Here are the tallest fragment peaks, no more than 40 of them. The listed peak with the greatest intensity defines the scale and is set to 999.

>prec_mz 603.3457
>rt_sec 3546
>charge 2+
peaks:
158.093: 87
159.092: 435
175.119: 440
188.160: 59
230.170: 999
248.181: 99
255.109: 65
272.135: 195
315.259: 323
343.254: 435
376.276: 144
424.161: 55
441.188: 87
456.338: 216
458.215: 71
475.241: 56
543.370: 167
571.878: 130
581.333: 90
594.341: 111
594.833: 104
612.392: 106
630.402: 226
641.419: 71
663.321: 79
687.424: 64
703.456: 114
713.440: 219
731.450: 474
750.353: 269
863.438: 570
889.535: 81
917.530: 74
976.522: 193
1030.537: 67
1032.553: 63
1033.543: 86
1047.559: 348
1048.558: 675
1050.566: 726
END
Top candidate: [TMT6plex]-ILSSTWNR
Probability: 99%
Formula: C51[13C]4H89N14[15N]O15; Mass error: +0.1 ppm; Bonds covered: 7 of 7; Source protein: Glucose-6-phosphate 1-dehydrogenase (G6pd, P12646); Protein positions: 224-231; Protein's organism: Drosophila melanogaster; Precursor neutral mass: 1204.677 Da; Stretches of unproven order: none
Annotated peaks: {"cleaved tag": 230.170, "y7": 863.438, "b5": 731.450, "y1": 175.119, "b1": 343.254, "immonium W": 159.092, "a1": 315.259, "y6": 750.353, "b4": 630.402, "b5-H2O": 713.440, "b2": 456.338, "y2-NH3": 272.135, "b3": 543.370, "a5": 703.456, "precursor-H2O(2+)": 594.341, "b4-H2O": 612.392, "precursor-NH3(2+)": 594.833, "y1-NH3": 158.093, "a6": 889.535, "y5": 663.321, "b6": 917.530, "y3-NH3": 458.215, "y3": 475.241}

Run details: The sample is from Drosophila melanogaster. Conditions of this sample: run type: fraction series; strain: w1118; material: thorax (skeletal muscle), male; mixed conditions: age 1 week and 8 weeks; fraction: 12. Proteolysis was carried out with trypsin. MS/MS on Orbitrap Fusion, fragmentation by HCD.